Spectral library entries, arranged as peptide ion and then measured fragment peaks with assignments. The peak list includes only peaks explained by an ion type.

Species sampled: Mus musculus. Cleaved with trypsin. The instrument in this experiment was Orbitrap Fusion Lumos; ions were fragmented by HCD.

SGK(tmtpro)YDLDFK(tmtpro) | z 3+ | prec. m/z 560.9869
[451.320, 999] "y1"
[136.076, 740] "Imm-Y"
[577.362, 644] "b3"
[598.388, 606] "y2"
[713.415, 518] "y3"
[305.214, 414] "cleaved tag"
[201.123, 208] "DL-CO internal"
[855.453, 190] "b5"
[120.081, 181] "Imm-F"
[279.097, 177] "YD internal"
[826.493, 143] "y4"
[490.332, 104] "GK(tmtpro) internal"
[229.118, 97] "DL internal"
[145.061, 96] "b2"
[768.422, 92] "GK(tmtpro)YD internal"
[711.400, 90] "K(tmtpro)YD internal"
[740.426, 90] "b4"
[549.370, 85] "a3"
[712.428, 83] "a4"
[837.442, 80] "b5-H2O"
[117.066, 60] "a2"
[251.103, 55] "YD-CO internal"
[289.185, 53] "b3²⁺"
[942.526, 53] "y5 isotope"
[344.146, 53] "DLD internal"
[695.400, 50] "y3-H2O"
[475.766, 50] "b6-H2O²⁺"
[941.521, 50] "y5"
[653.391, 49] "GK(tmtpro)Y internal"
Estimated confidence: near certain, 99%

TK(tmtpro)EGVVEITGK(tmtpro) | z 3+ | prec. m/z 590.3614
[609.390, 999] "y3"
[508.342, 850] "y2"
[819.491, 330] "b5"
[722.475, 291] "y4"
[720.422, 242] "b4"
[451.320, 226] "y1"
[534.358, 213] "b2"
[229.119, 203] "VE internal"
[851.517, 197] "y5"
[791.497, 155] "a5"
[305.215, 144] "cleaved tag"
[663.401, 136] "b3"
[215.139, 119] "IT internal"
[360.714, 105] "b4²⁺"
[516.348, 96] "b2-H2O"
[1047.603, 94] "b7"
[401.244, 91] "b5-H2O²⁺"
[918.560, 91] "b6"
[619.374, 90] "K(tmtpro)EG internal"
[410.249, 89] "b5²⁺"
[286.140, 85] "EGV internal"
[718.444, 84] "K(tmtpro)EGV internal"
[187.072, 82] "EG internal"
[950.586, 78] "y6"
[562.353, 75] "K(tmtpro)E internal"
[201.124, 75] "VE-CO internal"
[833.507, 70] "y5-H2O"
[450.778, 54] "b6-H2O²⁺"
[515.300, 49] "b7-H2O²⁺"
[459.783, 48] "b6²⁺"
[197.129, 37] "IT-H2O internal"
[351.709, 37] "b4-H2O²⁺"
[267.683, 37] "b2²⁺"
[702.411, 37] "b4-H2O"
[332.204, 35] "b3²⁺"
[645.386, 34] "b3-H2O"
[102.055, 34] "Imm-E"
[385.209, 33] "EGVV internal"
[157.097, 32] "GV internal"
[801.481, 32] "b5-H2O"
[524.304, 30] "b7²⁺"
Estimated confidence: near certain, 99%

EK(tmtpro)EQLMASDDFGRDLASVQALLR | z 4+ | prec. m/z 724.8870
[982.997, 999] "y18²⁺"
[917.477, 876] "y17²⁺"
[1039.540, 454] "y19²⁺"
[544.342, 426] "b2-H2O"
[881.958, 412] "y16²⁺"
[562.352, 350] "b2"
[780.929, 333] "y14²⁺"
[691.396, 239] "b3"
[102.055, 177] "a1"
[175.119, 167] "y1"
[819.460, 167] "b4"
[305.214, 159] "cleaved tag"
[101.071, 141] "Imm-Q"
[240.098, 136] "EQ-H2O internal"
[786.481, 110] "y7"
[258.108, 110] "EQ internal"
[801.441, 109] "b4-H2O"
[673.385, 107] "b3-H2O"
[600.383, 95] "y5"
[838.444, 91] "y15²⁺"
[337.196, 85] "b3-H2O²⁺"
[970.606, 84] "y9"
[457.767, 84] "b5-H2O²⁺"
[690.412, 81] "K(tmtpro)EQ internal"
[466.775, 76] "b5²⁺"
[1281.725, 73] "y12-NH3"
[908.972, 71] "y17-NH3²⁺"
[973.988, 71] "y18-H2O²⁺"
[200.103, 70] "QA internal"
[272.674, 68] "b2-H2O²⁺"
[472.323, 66] "y4"
[1031.034, 61] "y19-NH3²⁺"
[401.226, 59] "b4-H2O²⁺"
[1085.634, 58] "y10"
[104.053, 57] "Imm-M"
[120.081, 56] "Imm-F"
Estimated confidence: near certain, 99%

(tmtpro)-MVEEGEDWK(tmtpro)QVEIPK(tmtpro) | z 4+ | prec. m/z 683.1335
[548.374, 999] "y2"
[1094.501, 269] "b7"
[274.690, 257] "y2²⁺"
[856.946, 251] "b9²⁺"
[159.092, 247] "Imm-W"
[451.320, 222] "y1"
[664.367, 199] "b3"
[305.215, 157] "cleaved tag"
[793.411, 157] "b4"
[535.324, 134] "b2"
[920.975, 129] "b10²⁺"
[561.369, 115] "K(tmtpro)Q internal"
[1035.031, 110] "b12²⁺"
[979.474, 98] "b6"
[436.255, 97] "b1"
[850.432, 93] "b5"
[790.500, 86] "y4"
[102.055, 71] "Imm-E"
[661.459, 67] "y3"
[971.014, 54] "b11²⁺ isotope"
[789.479, 47] "K(tmtpro)QVE internal"
[187.071, 45] "EG internal"
[357.177, 42] "QVE internal"
[229.119, 41] "VE internal"
[970.508, 39] "b11²⁺"
[747.452, 35] "WK(tmtpro)Q internal"
[734.414, 34] "DWK(tmtpro) internal"
[228.134, 32] "QV internal"
[619.391, 31] "WK(tmtpro) internal"
[101.071, 31] "Imm-Q"
[200.140, 28] "QV-CO internal"
[302.098, 28] "GED internal"
[862.480, 24] "DWK(tmtpro)Q internal"
[339.168, 24] "QVE-H2O internal"
[889.569, 22] "y5"
[1076.488, 21] "b7-H2O"
[660.439, 21] "K(tmtpro)QV internal"
Estimated confidence: near certain, 99%

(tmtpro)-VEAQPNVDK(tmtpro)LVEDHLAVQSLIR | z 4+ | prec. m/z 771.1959
[533.326, 999] "b2"
[786.484, 916] "y7"
[732.422, 905] "b4"
[899.564, 543] "y8"
[604.363, 497] "b3"
[110.071, 386] "Imm-H"
[1023.575, 333] "b13²⁺"
[404.284, 278] "b1"
[1036.626, 248] "y9"
[175.119, 243] "y1"
[1280.698, 216] "y11"
[1175.670, 206] "y18²⁺"
[966.061, 182] "b12²⁺"
[1151.653, 182] "y10"
[616.379, 173] "y5"
[715.450, 172] "y6"
[858.503, 157] "PNVDK(tmtpro) internal"
[1020.589, 145] "y15²⁺"
[1379.762, 138] "y12"
[795.463, 136] "b9²⁺"
Estimated confidence: near certain, 99%